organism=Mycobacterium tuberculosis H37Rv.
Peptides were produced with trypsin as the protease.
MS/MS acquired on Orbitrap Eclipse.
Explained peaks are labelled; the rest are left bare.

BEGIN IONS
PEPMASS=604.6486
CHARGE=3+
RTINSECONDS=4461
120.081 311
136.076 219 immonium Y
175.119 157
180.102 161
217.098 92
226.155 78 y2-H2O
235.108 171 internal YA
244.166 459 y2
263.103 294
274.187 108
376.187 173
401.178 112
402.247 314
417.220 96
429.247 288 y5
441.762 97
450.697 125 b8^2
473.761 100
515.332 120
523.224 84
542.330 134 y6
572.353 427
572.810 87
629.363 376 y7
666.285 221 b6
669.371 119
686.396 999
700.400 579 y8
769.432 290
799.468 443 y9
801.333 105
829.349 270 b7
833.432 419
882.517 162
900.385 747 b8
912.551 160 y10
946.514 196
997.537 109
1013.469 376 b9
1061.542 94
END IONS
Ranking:
  VEHDGQYAIVASLGGAPK | 99%
Modifications: none
Calculated mass: 1810.9214 Da
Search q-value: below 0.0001
Source protein: F420H(2)-dependent quinone reductase Rv1558 (Rv1558, P9WP11)
Another precursor seems to contribute: FDLM[Oxidation]NGIQVR, charge 2, m/z 604.81; its peaks: y1 175.119, b2 263.103, y2 274.187, b3 376.187, y3 402.247, y4 515.332, b4 523.224, y5 572.353, y6 686.396, y7 833.432, y8 946.514, y9 1061.542